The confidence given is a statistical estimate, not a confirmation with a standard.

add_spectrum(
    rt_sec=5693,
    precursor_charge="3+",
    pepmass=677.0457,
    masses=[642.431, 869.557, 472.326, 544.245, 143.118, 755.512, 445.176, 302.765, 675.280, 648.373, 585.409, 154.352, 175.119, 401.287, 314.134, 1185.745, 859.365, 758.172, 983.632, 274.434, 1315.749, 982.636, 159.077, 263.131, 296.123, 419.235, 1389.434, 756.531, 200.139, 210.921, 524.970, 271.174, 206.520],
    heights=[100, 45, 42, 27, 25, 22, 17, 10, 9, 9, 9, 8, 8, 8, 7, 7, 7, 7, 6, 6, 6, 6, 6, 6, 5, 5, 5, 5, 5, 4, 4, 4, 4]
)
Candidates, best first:
  GIPSEMVMTTLNLGIAILR (confidence 0.90)
Modifications: none; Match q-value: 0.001; Observed mass: 2028.115 Da; Order taken from the database: G1-T10
Explained peaks: 143.12 is a2, 175.12 is y1, 271.17 is y2-17, 296.12 is int PSE-18, 314.13 is int PSE, 401.29 is y3, 445.18 is int PSEM, 472.33 is y4, 544.25 is int PSEMV, 585.41 is y5, 642.43 is y6, 675.28 is int PSEMVM, 755.51 is y7, 869.56 is y8, 982.64 is y9, 983.63 is y9 isotope

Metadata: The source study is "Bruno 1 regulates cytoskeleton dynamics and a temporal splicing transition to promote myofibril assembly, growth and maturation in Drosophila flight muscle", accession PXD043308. The specimen is from Drosophila melanogaster. The sample: material: flight muscle. Peptides were produced with trypsin as the protease. Mass spectrometer: Q Exactive HF. Fragmentation method: HCD.